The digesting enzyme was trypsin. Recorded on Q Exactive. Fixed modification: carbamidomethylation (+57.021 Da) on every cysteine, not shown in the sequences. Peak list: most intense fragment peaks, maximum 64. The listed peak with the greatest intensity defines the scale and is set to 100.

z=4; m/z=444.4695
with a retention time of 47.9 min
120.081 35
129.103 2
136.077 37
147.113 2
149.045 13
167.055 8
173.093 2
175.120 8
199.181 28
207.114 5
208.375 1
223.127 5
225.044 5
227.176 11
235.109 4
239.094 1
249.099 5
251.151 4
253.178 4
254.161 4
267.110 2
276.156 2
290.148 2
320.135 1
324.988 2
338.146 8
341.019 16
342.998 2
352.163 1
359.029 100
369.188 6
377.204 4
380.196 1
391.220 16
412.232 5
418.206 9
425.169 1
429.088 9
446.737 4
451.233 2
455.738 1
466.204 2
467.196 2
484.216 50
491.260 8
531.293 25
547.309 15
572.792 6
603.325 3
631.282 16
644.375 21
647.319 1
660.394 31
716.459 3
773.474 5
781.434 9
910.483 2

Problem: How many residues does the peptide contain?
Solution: 14 amino acid residues.

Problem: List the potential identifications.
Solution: RPDDFYAEHLLQDR
Confidence: 0.99

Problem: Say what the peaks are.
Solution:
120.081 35 [immonium F]
129.103 2 [none]
136.077 37 [immonium Y]
147.113 2 [none]
149.045 13 [none]
167.055 8 [none]
173.093 2 [none]
175.120 8 [y1]
199.181 28 [internal LL-28]
207.114 5 [internal YA-28]
208.375 1 [none]
223.127 5 [none]
225.044 5 [none]
227.176 11 [internal LL]
235.109 4 [internal YA]
239.094 1 [none]
249.099 5 [internal EH-18]
251.151 4 [internal HL]
253.178 4 [none]
254.161 4 [b2]
267.110 2 [internal EH]
276.156 2 [none]
290.148 2 [y2]
320.135 1 [internal AEH-18]
324.988 2 [none]
338.146 8 [internal AEH]
341.019 16 [none]
342.998 2 [none]
352.163 1 [b3-17]
359.029 100 [none]
369.188 6 [b3]
377.204 4 [none]
380.196 1 [internal EHL]
391.220 16 [y6(2+)]
412.232 5 [none]
418.206 9 [y3]
425.169 1 [none]
429.088 9 [none]
446.737 4 [y7-18(2+)]
451.233 2 [internal AEHL]
455.738 1 [y7(2+)]
466.204 2 [b4-18]
467.196 2 [b4-17]
484.216 50 [b4]
491.260 8 [y8(2+)]
531.293 25 [y4]
547.309 15 [none]
572.792 6 [y9(2+)]
603.325 3 [none]
631.282 16 [b5]
644.375 21 [y5]
647.319 1 [none]
660.394 31 [none]
716.459 3 [none]
773.474 5 [none]
781.434 9 [y6]
910.483 2 [y7]

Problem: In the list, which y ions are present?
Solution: y1, y2, y3, y4, y5, y6, y7, y8 and y9.

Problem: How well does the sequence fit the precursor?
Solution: Error in ppm: +3.1 (calculated m/z 444.4681).

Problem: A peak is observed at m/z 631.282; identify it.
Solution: That's b5 at m/z 631.282, in other words the first 5 residues (RPDDF), charge 1+.

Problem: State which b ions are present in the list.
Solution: b2, b3, b4 and b5.